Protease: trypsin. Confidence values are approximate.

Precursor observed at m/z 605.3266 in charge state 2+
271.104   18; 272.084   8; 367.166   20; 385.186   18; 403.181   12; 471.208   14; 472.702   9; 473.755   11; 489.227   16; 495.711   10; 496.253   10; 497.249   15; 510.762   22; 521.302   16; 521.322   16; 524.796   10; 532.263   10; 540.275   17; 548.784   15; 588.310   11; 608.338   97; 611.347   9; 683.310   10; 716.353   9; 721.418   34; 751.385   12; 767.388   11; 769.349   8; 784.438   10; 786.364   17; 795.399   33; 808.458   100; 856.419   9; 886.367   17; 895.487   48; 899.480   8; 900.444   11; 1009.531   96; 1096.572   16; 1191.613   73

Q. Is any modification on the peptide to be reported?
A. None.

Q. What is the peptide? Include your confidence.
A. LSNSSLSNLFK
Estimated probability: 0.99

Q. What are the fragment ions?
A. 808.458 [y7], 608.338 [y5], 1009.531 [y9], 895.487 [y8], 721.418 [y6], 540.275 [y10-NH3^2], 786.364 [b8-NH3], 521.302 [y4], 489.227 [b5], 1096.572 [y10], 548.784 [y10^2]